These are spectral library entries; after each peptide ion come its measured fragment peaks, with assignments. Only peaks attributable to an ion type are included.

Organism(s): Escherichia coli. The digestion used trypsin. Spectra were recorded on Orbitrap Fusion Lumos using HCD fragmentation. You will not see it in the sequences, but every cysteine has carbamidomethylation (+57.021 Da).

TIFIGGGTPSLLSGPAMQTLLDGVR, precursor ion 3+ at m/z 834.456
175.119	35	y1
187.145	46	a2
201.124	11	int. SL
215.140	36	b2
226.119	13	int. GPA
229.119	12	int. LD
274.188	10	y2
331.210	44	y3
362.209	55	b3
446.237	43	y4
475.293	26	b4
559.322	36	y5
600.826	64	y11 2+
629.338	25	y12 2+
672.406	25	y6
672.852	32	y13 2+
729.395	32	y14 2+
747.406	45	b8
773.454	51	y7
828.453	30	precursor-H2O 3+
877.982	58	y17 2+
901.513	65	y8
985.527	14	y20 2+
1005.030	17	y21-H2O 2+
1014.035	44	y21 2+
1026.564	19	b11-H2O
1032.554	54	y9
1044.575	30	b11
1062.072	12	y22-NH3 2+
1070.577	18	y22 2+
1135.607	13	y23-NH3 2+
1144.113	33	y23 2+
1157.657	18	b12
1200.644	100	y11
1257.665	50	y12
1283.700	14	b14-H2O
1301.714	22	b14
1344.698	65	y13
Match probability: 99%